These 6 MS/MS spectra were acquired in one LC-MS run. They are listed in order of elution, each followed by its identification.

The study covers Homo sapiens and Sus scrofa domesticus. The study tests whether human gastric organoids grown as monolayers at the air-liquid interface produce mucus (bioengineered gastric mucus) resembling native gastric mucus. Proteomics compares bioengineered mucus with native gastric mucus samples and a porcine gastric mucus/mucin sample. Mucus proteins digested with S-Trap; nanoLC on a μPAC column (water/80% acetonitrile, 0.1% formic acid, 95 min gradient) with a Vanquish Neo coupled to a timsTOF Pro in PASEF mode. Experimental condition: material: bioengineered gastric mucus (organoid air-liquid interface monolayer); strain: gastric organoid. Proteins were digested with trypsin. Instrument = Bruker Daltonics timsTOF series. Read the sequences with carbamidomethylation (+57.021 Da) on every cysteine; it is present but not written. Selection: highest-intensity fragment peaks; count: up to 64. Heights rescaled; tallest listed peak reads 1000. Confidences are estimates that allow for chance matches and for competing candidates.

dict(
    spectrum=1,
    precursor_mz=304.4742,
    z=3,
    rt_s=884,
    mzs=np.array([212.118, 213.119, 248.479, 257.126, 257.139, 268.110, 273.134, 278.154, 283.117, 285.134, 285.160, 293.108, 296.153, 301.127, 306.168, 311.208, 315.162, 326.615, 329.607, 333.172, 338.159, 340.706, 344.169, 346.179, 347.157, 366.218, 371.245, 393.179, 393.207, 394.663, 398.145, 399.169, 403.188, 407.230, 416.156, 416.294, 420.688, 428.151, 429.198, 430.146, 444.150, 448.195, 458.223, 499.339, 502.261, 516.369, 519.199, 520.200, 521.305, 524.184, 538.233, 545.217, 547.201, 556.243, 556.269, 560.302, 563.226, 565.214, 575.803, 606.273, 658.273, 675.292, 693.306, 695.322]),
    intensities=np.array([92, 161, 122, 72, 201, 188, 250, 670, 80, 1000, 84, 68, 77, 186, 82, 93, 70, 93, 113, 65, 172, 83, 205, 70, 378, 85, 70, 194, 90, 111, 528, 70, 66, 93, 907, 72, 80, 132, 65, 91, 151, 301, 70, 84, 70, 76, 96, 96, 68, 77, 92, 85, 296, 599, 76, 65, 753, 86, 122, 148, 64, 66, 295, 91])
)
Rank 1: AFHYDMK (confidence 0.99)
Molecular formula: C42H58N10O11S
Precursor neutral mass: 910.401 Da
Order not fixed by the main ion series: M6-K7
Assigned peaks: y2 278.154; y3 393.179; y4 556.243; y5 693.306; y5²⁺ 347.157; y6²⁺ 420.688; y4-H2O 538.233; y5-H2O 675.292; b3-H2O 338.159; internal HYD 416.156; internal FHY 448.195; internal FHYD 563.226

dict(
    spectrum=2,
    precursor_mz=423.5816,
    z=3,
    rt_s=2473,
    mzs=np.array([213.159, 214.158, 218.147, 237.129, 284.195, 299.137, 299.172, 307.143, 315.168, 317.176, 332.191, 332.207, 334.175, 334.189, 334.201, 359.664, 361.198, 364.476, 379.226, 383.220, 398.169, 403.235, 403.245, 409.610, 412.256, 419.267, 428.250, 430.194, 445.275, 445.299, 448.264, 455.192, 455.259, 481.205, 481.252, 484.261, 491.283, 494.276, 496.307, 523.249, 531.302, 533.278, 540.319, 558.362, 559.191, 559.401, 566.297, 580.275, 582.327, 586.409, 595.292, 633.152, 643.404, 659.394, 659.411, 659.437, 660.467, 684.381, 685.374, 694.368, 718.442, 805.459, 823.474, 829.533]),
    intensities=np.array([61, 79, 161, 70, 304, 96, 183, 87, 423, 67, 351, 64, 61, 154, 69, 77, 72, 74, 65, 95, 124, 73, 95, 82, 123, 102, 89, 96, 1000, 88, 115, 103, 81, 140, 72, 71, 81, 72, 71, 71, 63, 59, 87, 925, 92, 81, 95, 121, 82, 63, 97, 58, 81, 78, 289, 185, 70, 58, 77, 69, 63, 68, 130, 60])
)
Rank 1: LVAYYTLINAK (confidence 0.99)
Molecular formula: C61H97N13O16
Precursor neutral mass: 1267.723 Da
Order not fixed by the main ion series: L1-V2, A10-K11
Assigned peaks: y2 218.147; y3 332.191; y4 445.275; y5 558.362; y6 659.411; b2 213.159; b3 284.195; y3-NH3 315.168; y4-NH3 428.250; y8-H2O²⁺ 484.261; internal INA 299.172; internal VAY 334.175; internal AYY 398.169; internal LINA 412.256; internal YTLI 491.283

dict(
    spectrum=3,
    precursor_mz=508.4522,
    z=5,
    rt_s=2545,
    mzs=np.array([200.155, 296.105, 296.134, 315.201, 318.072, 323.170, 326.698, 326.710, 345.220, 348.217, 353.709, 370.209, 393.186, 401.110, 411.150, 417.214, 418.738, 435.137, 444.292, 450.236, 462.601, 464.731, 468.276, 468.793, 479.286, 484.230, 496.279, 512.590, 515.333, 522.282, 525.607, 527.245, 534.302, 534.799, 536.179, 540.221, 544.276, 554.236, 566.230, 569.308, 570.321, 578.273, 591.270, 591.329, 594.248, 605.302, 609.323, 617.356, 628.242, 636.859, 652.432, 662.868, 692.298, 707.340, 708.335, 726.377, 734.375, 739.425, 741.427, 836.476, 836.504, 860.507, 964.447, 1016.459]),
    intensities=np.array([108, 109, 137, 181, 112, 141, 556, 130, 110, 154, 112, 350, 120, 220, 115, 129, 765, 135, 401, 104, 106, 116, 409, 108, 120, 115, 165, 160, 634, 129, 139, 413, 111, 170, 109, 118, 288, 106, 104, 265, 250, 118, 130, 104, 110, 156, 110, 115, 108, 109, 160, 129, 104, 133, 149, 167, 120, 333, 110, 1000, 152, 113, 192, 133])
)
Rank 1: KSVDDYQECYLAMVPSHAVVAR (confidence 0.90)
Molecular formula: C110H172N30O35S2
Precursor neutral mass: 2537.225 Da
Order not fixed by the main ion series: K1-V3, D4-L11, A12-M13, V20-R22
Assigned peaks: y3 345.220; y4 444.292; y5 515.333; y6²⁺ 326.698; y7 739.425; y7²⁺ 370.209; y8 836.476; y8²⁺ 418.738; y9²⁺ 468.276; y11²⁺ 569.308; b3 315.201; b5-H2O 527.245; b11-H2O²⁺ 692.298; internal SHA 296.134; internal PSHA 393.186; internal ECYL 566.230

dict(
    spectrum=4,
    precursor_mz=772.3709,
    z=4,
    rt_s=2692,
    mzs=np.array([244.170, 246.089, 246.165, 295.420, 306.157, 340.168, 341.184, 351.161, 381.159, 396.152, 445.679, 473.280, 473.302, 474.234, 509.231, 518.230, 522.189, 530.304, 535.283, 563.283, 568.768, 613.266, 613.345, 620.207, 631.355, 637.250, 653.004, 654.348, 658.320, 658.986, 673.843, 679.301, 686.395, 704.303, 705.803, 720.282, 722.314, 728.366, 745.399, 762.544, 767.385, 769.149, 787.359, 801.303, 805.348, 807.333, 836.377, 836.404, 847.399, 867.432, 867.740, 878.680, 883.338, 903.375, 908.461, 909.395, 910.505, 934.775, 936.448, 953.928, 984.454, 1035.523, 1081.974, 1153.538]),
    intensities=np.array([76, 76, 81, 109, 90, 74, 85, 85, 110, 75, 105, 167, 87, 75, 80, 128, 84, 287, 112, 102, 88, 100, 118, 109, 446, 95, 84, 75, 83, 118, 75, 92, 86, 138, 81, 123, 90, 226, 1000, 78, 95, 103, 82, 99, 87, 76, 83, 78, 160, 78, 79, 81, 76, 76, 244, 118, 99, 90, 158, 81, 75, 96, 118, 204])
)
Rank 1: ITYGQGSGTAVYNNNMYVNMYNTGNIAR (confidence 0.90)
Molecular formula: C132H200N38O44S2
Precursor neutral mass: 3085.454 Da
Order not fixed by the main ion series: I1-Q5, G6-A10, Y12-V18, N19-M20, N25-R28
Assigned peaks: y4 473.280; y5 530.304; y6 631.355; y7 745.399; y8 908.461; y10 1153.538; b5 563.283; b10 936.448; b11 1035.523; y6-H2O 613.345; y7-NH3 728.366; y10-NH3²⁺ 568.768; b9-H2O 847.399; internal NM 246.089

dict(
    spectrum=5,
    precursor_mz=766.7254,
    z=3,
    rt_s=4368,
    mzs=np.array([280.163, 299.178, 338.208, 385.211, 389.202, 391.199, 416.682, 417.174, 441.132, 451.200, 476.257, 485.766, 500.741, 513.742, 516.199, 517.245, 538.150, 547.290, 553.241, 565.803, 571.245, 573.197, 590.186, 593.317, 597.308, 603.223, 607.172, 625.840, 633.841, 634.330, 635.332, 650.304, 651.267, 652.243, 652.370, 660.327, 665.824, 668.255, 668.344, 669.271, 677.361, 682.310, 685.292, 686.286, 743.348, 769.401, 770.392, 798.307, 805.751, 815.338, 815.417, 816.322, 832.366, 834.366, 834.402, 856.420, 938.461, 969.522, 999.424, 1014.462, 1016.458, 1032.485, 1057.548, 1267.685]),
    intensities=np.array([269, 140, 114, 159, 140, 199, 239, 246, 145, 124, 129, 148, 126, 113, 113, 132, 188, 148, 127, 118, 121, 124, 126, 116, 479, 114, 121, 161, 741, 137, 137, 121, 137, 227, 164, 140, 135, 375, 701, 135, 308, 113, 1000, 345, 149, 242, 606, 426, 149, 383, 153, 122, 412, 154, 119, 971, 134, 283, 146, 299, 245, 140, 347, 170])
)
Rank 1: NNNDNIFLSPLSISTAFAMTK (confidence 0.90)
Molecular formula: C101H160N26O33S
Precursor neutral mass: 2297.154 Da
Order not fixed by the main ion series: N1-I6, P10-S12, F17-K21
Assigned peaks: y5 597.308; y6 668.344; y7 769.401; y8 856.420; y9 969.522; y12²⁺ 633.841; y13²⁺ 677.361; b6 685.292; b7 832.366; b9 1032.485; y9-H2O²⁺ 476.257; b4-NH3 441.132; b6-NH3 668.255; b7-NH3 815.338; b9-H2O 1014.462; internal SPLS 385.211; internal SIST 389.202; internal TAFA 391.199; internal FAMT 451.200

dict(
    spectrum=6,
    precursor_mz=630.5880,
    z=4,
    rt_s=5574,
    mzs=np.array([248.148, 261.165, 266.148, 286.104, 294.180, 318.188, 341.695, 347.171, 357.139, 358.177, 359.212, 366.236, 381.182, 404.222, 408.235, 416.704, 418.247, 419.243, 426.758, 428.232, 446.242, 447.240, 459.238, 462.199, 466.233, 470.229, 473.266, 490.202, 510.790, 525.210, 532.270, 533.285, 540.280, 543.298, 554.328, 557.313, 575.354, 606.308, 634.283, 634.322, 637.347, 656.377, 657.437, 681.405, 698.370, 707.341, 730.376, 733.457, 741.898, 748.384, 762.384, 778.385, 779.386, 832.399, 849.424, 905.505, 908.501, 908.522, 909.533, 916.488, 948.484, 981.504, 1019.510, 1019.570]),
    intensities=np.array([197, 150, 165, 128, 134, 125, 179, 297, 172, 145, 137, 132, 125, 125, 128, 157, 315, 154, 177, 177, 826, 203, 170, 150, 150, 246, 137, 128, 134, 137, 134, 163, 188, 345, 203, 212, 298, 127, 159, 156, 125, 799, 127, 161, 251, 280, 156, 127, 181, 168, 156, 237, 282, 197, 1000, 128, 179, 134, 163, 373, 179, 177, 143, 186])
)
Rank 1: AQFVPLPVSVSVEFAVAATDCIAK (confidence 0.90)
Molecular formula: C115H183N27O34S
Precursor neutral mass: 2518.323 Da
Order not fixed by the main ion series: A1-F3, P7-F14, T19-K24
Assigned peaks: y6 707.341; y7 778.385; y8 849.424; y9 948.484; y10 1019.510; b3 347.171; b4 446.242; b5 543.298; b6 656.377; y7-NH3²⁺ 381.182; y8-NH3 832.399; y8-NH3²⁺ 416.704; y9-NH3²⁺ 466.233; b4-H2O 428.232; a4 418.247; internal TDCI 490.202